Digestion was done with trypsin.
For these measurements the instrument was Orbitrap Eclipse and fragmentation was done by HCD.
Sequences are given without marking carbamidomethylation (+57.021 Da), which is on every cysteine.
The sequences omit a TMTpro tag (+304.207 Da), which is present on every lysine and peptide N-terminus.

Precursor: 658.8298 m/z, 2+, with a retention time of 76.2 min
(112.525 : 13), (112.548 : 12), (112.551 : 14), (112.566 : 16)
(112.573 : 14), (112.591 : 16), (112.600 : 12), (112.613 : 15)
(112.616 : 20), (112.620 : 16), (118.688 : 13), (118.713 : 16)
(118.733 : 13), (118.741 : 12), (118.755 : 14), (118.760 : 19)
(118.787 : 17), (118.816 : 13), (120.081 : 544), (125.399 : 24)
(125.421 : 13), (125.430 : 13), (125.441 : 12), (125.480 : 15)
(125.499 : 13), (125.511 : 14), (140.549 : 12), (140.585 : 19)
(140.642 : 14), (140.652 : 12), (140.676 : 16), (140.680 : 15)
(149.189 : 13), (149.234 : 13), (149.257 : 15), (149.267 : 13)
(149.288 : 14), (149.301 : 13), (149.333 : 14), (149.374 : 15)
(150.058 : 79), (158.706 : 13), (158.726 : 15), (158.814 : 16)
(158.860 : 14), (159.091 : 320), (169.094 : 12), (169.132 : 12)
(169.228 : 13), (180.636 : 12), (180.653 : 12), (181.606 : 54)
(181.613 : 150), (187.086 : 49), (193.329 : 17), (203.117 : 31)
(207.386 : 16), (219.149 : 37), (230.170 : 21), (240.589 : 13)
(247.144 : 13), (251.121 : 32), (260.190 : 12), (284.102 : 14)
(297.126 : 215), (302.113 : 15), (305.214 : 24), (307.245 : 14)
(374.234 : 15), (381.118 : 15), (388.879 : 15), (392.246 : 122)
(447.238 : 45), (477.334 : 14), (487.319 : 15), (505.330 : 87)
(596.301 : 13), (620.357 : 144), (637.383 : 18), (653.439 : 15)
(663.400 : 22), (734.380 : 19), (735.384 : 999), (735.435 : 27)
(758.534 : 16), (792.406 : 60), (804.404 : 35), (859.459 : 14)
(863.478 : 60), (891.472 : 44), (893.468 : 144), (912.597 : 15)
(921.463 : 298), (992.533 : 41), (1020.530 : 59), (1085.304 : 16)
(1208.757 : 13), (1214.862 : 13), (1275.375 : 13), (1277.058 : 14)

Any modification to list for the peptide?
No.

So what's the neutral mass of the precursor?
1315.645 Da; that is (m/z − 1.00728) times 2.

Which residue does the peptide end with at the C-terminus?
It is methionine (M).

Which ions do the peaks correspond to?
120.081 (imm. F), 150.058 (y1), 159.091 (imm. W), 219.149 (internal VF-CO), 247.144 (internal VF), 297.126 (y2), 302.113 (internal DW), 305.214 (cleaved tag), 392.246 (b1), 477.334 (a2), 487.319 (b2-H2O), 505.330 (b2), 620.357 (b3), 735.384 (b4), 893.468 (a5), 921.463 (b5), 992.533 (a6), 1020.530 (b6)

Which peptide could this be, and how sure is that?
SIDDWVFM
Assignment confidence: 0.99
Other candidates: n/a

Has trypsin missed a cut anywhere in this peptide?
No, none.

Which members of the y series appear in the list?
y1 and y2.

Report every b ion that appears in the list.
b1, b2, b3, b4, b5 and b6.

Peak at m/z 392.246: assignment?
mz=392.246; ion=b1; description=the first residue (S), charge 1+